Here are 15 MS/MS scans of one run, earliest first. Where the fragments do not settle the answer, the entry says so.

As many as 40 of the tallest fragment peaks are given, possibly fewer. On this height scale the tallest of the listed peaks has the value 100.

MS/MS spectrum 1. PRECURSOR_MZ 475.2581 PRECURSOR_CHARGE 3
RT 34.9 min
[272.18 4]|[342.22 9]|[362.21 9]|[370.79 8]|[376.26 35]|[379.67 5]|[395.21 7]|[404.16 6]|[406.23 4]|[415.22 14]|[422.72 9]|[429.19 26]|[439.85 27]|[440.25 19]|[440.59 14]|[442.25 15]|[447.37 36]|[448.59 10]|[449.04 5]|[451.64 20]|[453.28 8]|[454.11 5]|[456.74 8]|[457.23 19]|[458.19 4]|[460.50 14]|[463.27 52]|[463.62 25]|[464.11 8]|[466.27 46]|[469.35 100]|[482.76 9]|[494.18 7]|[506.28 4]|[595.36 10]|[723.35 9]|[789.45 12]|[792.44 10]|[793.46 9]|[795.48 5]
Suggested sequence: [TMTpro]-HTGTGATVGYR (almost certain, 99%)
Peak labels: 272.18 = b2++; 362.21 = y7++; 370.79 = b5-H2O++; 379.67 = b5++; 395.21 = y3; 406.23 = b6-H2O++; 415.22 = b6++; 442.25 = b1; 456.74 = b7-H2O++; 469.35 = p-H2O+++; 494.18 = y4; 506.28 = b8-H2O++; 595.36 = y5; 723.35 = y7

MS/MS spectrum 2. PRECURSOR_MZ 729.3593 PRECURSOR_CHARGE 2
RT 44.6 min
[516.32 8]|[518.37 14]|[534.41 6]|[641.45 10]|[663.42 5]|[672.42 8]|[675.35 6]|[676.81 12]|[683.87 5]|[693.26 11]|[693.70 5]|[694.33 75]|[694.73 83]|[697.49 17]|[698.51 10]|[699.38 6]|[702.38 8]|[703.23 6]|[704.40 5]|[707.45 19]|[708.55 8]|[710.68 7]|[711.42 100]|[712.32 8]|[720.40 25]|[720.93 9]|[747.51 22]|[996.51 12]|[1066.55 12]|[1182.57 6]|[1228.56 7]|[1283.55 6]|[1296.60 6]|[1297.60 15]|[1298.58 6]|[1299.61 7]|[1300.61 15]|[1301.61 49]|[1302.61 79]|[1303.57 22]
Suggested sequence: [TMTpro]-SGQTC[Carbamidomethyl]SAWTR (more likely than not, 65%); another sequence or form (less likely, 35%)
Peak labels: 516.32 = y4-NH3; 720.40 = p-H2O++; 996.51 = b7; 1066.55 = y9; 1182.57 = b8; 1283.55 = b9

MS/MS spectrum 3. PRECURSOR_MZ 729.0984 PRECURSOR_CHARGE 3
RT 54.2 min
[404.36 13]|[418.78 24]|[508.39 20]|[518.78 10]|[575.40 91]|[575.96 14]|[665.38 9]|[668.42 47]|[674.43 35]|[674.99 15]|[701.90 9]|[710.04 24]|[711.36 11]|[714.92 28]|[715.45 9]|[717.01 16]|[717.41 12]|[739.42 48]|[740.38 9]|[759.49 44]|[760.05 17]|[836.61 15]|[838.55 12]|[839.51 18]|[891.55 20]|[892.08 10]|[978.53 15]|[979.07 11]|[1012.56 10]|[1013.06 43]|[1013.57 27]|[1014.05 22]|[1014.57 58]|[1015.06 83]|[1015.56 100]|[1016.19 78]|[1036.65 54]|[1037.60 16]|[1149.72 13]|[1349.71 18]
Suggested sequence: [TMTpro]-VK[TMTpro]PSEPTVAC[Carbamidomethyl]GK[TMTpro] (almost certain, 99%)
Peak labels: 404.36 = b1; 418.78 = b2++; 508.39 = y2; 518.78 = y7++; 575.40 = b5++; 665.38 = b7-H2O++; 668.42 = y3; 674.43 = b7++; 714.92 = b8-H2O++; 739.42 = y4; 740.38 = y4 13C; 759.49 = b9++; 836.61 = b2; 838.55 = y5; 839.51 = b10++; 891.55 = y11++; 1036.65 = y7; 1037.60 = y7 13C; 1149.72 = b5; 1349.71 = y10

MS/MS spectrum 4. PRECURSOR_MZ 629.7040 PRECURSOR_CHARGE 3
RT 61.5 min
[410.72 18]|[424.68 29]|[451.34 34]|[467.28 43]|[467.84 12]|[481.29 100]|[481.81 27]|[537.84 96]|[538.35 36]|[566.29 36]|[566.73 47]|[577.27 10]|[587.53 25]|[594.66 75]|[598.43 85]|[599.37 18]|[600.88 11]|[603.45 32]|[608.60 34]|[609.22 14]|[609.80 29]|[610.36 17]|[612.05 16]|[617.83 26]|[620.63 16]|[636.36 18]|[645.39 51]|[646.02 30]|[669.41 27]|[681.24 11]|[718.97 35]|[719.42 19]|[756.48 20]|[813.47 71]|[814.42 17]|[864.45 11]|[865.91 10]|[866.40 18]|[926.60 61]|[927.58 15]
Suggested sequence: YK[TMTpro]DHILGSAFK[TMTpro] (almost certain, 98%)
Peak labels: 451.34 = y1; 481.29 = b5++; 537.84 = b6++; 566.73 = b7++; 598.43 = y2; 599.37 = y2 13C; 600.88 = b8-H2O++; 636.36 = b9-H2O++; 645.39 = b9++; 669.41 = y3; 718.97 = b10++; 756.48 = y4; 813.47 = y5; 814.42 = y5 13C; 926.60 = y6; 927.58 = y6 13C

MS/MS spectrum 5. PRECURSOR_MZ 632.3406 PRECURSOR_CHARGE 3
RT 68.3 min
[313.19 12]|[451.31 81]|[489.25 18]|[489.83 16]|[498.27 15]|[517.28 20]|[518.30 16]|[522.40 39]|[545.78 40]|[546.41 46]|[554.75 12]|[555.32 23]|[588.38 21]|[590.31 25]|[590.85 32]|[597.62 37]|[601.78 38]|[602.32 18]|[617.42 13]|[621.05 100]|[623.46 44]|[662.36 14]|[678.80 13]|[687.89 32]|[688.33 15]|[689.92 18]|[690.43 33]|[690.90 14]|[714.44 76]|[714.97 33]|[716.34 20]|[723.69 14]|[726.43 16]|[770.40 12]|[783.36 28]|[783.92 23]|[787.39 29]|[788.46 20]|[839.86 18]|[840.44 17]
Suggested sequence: [TMTpro]-LSQFQSIAQANGGNR (highly likely, 90%)
Peak labels: 517.28 = y5; 545.78 = b7-H2O++; 554.75 = b7++; 588.38 = y6; 590.31 = b8++; 689.92 = b10++; 716.34 = y7; 787.39 = y8

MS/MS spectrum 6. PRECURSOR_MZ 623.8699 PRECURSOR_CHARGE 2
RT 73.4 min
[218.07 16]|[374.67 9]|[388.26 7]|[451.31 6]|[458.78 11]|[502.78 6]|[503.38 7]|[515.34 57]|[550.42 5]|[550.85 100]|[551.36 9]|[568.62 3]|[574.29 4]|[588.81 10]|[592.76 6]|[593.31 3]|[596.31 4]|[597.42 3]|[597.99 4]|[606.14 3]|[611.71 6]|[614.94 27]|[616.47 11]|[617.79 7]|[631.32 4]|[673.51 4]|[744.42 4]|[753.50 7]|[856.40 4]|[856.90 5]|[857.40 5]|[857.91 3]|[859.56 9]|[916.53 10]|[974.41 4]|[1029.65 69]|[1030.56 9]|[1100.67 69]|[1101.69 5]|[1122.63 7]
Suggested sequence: [TMTpro]-VVLGGEGLAQ (almost certain, 99%)
Peak labels: 218.07 = y2; 388.26 = y4; 503.38 = b2; 574.29 = y6; 614.94 = p-H2O++; 616.47 = b3; 631.32 = y7; 673.51 = b4; 744.42 = y8; 859.56 = b6; 916.53 = b7; 1029.65 = b8; 1030.56 = b8 13C; 1100.67 = b9; 1101.69 = b9 13C

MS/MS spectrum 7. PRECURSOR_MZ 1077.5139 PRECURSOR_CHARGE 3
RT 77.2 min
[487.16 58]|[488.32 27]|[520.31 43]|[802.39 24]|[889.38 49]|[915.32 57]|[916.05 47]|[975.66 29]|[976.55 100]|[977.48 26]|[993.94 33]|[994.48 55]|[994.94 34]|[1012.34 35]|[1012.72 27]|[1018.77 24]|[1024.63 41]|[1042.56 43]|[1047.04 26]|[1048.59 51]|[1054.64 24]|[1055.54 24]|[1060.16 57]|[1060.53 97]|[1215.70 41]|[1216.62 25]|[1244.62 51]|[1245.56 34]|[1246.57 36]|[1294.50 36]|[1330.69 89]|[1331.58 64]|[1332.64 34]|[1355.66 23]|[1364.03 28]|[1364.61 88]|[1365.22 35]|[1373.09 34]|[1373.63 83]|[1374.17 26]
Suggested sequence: [TMTpro]-SGAPNASSPAADPWNTGTPATSGWGTPGTAAA (highly likely, 90%)
Peak labels: 487.16 = y6; 520.31 = b3; 802.39 = b6; 889.38 = b7; 915.32 = b16++; 975.66 = y11; 976.55 = b8; 977.48 = b8 13C; 994.48 = b18++; 1042.56 = b19++; 1055.54 = b9-H2O; 1215.70 = b11; 1216.62 = b11 13C; 1244.62 = y14; 1245.56 = y14 13C; 1330.69 = b12; 1331.58 = b12 13C; 1373.09 = b26++

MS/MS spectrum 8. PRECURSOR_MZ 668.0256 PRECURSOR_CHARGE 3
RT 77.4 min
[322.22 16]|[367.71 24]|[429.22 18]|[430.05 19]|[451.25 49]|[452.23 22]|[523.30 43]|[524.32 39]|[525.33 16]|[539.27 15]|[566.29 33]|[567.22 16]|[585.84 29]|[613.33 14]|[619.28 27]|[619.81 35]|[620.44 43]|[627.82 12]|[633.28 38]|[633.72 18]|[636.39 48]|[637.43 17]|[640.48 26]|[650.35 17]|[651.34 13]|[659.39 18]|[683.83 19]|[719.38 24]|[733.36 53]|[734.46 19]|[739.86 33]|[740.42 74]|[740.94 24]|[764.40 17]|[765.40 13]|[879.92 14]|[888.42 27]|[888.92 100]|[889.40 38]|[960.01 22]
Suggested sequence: LIAQRPSLTEEVVDEFR (about even, 50%); another sequence or form (about even, 50%)
Peak labels: 322.22 = y2; 451.25 = y3; 566.29 = y4; 567.22 = y4 13C; 619.28 = y10++; 619.81 = b11++; 719.38 = b13++; 764.40 = y6; 888.92 = y15++

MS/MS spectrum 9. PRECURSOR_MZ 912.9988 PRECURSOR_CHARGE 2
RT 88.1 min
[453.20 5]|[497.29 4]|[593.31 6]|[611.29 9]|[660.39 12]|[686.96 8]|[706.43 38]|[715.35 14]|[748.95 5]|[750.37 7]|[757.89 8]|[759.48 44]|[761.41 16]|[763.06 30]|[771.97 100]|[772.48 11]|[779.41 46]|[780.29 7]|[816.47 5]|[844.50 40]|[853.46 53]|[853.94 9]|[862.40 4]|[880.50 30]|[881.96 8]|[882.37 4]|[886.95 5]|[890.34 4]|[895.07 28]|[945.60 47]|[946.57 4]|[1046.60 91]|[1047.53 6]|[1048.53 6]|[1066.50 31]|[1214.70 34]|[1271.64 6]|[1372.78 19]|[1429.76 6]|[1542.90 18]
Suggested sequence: [TMTpro]-LELVGETPAGTGIYT (almost certain, 99%)
Peak labels: 453.20 = y4; 593.31 = y6-H2O; 611.29 = y6; 660.39 = b3; 759.48 = b4; 761.41 = y8-H2O; 779.41 = y8; 780.29 = y8 13C; 816.47 = b5; 862.40 = y9-H2O; 880.50 = y9; 945.60 = b6; 946.57 = b6 13C; 1046.60 = b7; 1047.53 = b7 13C; 1048.53 = y11-H2O; 1066.50 = y11; 1214.70 = b9; 1271.64 = b10; 1372.78 = b11; 1429.76 = b12; 1542.90 = b13

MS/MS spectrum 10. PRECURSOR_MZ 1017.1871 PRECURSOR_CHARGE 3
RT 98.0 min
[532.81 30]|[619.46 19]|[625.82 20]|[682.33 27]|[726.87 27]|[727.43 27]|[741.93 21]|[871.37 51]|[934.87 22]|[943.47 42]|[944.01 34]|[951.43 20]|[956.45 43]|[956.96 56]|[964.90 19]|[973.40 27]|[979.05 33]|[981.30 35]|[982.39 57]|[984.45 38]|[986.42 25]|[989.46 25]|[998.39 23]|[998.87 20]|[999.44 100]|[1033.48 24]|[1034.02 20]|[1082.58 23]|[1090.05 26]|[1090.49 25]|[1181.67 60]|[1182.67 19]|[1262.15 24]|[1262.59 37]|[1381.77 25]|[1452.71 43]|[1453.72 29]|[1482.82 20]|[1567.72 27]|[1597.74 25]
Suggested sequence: [TMTpro]-STFNNTIVSITDPTGNVISWASAGHVG (highly likely, 90%)
Peak labels: 726.87 = y15++; 741.93 = b11++; 871.37 = y9; 934.87 = y19++; 951.43 = b6-H2O; 984.45 = y10; 1033.48 = b17++; 1082.58 = b7; 1090.05 = b18++; 1181.67 = b8; 1182.67 = b8 13C; 1262.59 = b21++; 1381.77 = b10; 1452.71 = y15; 1453.72 = y15 13C; 1482.82 = b11; 1567.72 = y16; 1597.74 = b12

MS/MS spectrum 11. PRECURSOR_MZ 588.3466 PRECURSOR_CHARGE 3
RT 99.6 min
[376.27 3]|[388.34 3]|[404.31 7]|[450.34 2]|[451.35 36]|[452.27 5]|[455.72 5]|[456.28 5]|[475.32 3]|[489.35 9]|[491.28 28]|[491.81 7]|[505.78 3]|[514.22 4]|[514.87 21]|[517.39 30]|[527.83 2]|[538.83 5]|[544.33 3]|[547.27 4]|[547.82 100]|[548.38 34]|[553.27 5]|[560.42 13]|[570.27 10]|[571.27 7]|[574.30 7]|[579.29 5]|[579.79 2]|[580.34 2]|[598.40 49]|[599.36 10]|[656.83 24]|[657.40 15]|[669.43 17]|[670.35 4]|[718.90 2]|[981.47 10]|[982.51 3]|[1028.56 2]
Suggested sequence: [TMTpro]-ETLFDALAFK[TMTpro] (highly likely, 90%)
Peak labels: 451.35 = y1; 452.27 = y1 13C; 455.72 = b5++; 491.28 = b6++; 517.39 = b2-H2O; 538.83 = b7-H2O++; 547.82 = b7++; 574.30 = b8-H2O++; 598.40 = y2; 599.36 = y2 13C; 669.43 = y3; 670.35 = y3 13C; 981.47 = b6; 982.51 = b6 13C

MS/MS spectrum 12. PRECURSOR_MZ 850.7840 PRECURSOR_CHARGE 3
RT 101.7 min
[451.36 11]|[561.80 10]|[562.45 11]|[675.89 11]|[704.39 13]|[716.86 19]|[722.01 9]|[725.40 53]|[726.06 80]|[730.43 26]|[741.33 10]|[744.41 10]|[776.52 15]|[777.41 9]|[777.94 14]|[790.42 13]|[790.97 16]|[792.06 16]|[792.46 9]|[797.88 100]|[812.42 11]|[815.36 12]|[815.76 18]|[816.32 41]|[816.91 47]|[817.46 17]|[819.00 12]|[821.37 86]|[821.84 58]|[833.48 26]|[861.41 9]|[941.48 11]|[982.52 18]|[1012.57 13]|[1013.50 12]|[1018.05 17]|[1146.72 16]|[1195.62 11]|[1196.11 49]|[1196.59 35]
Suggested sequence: [TMTpro]-AFNIGSEVNNVTVAEIAEQVAA (about even, 60%); another sequence or form (about even, 40%)
Peak labels: 725.40 = b11++; 790.42 = b5-NH3; 812.42 = y8-H2O; 816.32 = b13-H2O++; 861.41 = b14++; 982.52 = y10-H2O or b16++; 1196.11 = b20++

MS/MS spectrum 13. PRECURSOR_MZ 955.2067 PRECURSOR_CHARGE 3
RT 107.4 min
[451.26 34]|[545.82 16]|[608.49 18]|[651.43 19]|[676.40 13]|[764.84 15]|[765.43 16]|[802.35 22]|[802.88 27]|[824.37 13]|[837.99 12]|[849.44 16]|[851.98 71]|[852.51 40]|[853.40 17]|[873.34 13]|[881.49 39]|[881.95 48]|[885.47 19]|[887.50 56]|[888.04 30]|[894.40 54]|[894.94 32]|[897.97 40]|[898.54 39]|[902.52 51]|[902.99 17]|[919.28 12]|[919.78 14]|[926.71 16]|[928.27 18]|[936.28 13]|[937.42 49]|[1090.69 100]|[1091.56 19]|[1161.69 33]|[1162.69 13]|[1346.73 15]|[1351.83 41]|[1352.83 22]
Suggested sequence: [TMTpro]-EWNAVESLISLGVAPTGVADVK[TMTpro] (about even, 60%); another sequence or form (about even, 40%)
Peak labels: 451.26 = y1; 545.82 = y8++; 764.84 = b11-H2O++; 802.88 = b12++; 851.98 = b13++; 887.50 = b14++; 936.28 = b15++; 1090.69 = y8; 1091.56 = y8 13C; 1161.69 = y9; 1162.69 = y9 13C; 1346.73 = b9

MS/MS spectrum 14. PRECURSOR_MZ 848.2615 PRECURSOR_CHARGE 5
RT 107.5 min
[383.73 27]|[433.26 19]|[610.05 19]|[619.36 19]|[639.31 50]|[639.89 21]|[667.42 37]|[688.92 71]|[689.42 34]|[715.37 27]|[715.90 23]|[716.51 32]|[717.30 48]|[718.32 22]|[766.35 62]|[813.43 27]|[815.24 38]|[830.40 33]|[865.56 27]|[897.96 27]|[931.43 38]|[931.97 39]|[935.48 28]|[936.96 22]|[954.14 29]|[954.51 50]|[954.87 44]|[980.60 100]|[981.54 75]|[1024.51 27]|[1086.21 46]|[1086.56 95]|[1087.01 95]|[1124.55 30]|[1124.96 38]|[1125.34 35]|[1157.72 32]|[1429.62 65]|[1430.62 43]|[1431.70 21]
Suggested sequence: [TMTpro]-GYAAVVDPEAVGLPLTAFISVK[TMTpro]PFDPSAPDDIAER with an M+1 precursor (highly likely, 90%)
Peak labels: 383.73 = b5++; 433.26 = b6++; 667.42 = b4; 715.37 = y13++ or y17-H2O+++; 766.35 = b5; 815.24 = y7; 865.56 = b6; 931.43 = y14++; 935.48 = y23+++; 954.51 = y24+++; 980.60 = b7; 981.54 = b7 13C; 1024.51 = y16++; 1086.21 = b19-H2O++ or y28+++; 1124.96 = y29+++; 1157.72 = y30+++; 1429.62 = y13; 1430.62 = y13 13C

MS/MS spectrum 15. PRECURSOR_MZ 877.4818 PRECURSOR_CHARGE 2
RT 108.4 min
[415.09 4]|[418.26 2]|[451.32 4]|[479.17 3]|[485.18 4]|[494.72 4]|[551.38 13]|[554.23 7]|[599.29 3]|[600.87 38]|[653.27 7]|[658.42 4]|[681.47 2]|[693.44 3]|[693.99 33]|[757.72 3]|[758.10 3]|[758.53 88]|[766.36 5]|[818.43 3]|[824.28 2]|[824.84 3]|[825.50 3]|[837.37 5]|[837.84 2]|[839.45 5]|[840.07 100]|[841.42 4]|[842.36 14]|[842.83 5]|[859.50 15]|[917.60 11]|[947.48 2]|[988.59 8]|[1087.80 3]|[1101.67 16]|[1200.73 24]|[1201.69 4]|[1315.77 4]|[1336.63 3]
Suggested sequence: [TMTpro]-IVETAVALVDAEYG (almost certain, 99%)
Peak labels: 418.26 = b1; 554.23 = y5; 653.27 = y6; 766.36 = y7; 818.43 = b5; 837.37 = y8; 917.60 = b6; 988.59 = b7; 1101.67 = b8; 1200.73 = b9; 1201.69 = b9 13C; 1315.77 = b10; 1336.63 = y13

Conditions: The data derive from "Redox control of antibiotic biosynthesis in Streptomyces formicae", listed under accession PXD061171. Species sampled: Streptomyces formicae. Proteins were digested with trypsin. Acquisition: CID on Orbitrap Eclipse. Expect fragment mass errors of up to 0.5 m/z.